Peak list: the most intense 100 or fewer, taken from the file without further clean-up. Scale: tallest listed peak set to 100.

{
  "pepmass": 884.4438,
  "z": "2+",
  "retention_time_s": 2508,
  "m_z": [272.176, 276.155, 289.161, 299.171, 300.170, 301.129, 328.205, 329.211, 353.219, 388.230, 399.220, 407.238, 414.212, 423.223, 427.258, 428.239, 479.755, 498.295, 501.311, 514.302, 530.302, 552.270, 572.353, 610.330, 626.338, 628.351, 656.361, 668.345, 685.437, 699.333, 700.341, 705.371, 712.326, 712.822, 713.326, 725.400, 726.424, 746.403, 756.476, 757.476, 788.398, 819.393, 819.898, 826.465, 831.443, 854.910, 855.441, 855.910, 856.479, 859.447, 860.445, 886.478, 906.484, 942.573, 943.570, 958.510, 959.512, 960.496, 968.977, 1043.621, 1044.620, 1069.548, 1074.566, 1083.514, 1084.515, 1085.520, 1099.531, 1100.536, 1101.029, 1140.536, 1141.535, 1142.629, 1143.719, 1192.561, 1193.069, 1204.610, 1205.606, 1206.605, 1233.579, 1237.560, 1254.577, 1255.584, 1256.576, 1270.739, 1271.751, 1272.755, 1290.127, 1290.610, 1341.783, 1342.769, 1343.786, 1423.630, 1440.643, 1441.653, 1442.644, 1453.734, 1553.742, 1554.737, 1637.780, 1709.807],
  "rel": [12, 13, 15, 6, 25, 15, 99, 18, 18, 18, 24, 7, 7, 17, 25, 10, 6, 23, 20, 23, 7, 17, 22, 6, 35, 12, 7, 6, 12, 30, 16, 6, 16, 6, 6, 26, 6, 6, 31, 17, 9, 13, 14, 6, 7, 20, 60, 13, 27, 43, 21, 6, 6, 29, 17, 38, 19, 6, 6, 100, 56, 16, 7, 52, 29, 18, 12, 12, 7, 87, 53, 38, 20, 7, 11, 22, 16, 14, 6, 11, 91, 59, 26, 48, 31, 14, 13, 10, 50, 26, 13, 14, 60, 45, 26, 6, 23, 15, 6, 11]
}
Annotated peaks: y2 at 276.155, y3 at 423.223, y4 at 552.270, y5 at 699.333, y9 at 1083.514, y10 at 1140.536, y11 at 1254.577, y12 at 1440.643, y13 at 1553.742, b4 at 514.302, b5 at 628.351, b10 at 1069.548, y11-17 at 1237.560, y12-17 at 1423.630, y12-17(2+) at 712.326, b5-18 at 610.330, b6-17 at 668.345, internal-IWN at 414.212, y5 M+1 at 700.341, y12-17(2+) M+1 at 712.822, y12-17(2+) M+2 at 713.326, y9 M+1 at 1084.515, y9 M+2 at 1085.520, y10 M+1 at 1141.535, y11 M+1 at 1255.584, y12 M+1 at 1441.653, y12 M+2 at 1442.644, y13 M+1 at 1554.737
Shortlist:
- TIIWNGPMGVFEFEK	secure, 99%
PTMs: none
Formula: C84H122N18O22S
Intensity explained: 35%
Bonds covered: 9 of 14
Measured neutral mass: 1766.873 Da
Order not fixed by the main ion series: T1-I2, P7-V10, E14-K15

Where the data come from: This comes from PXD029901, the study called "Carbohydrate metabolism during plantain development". Sample organism: Musa AAB Group. Peptides were generated by digestion with trypsin. For these measurements the instrument was Q Exactive.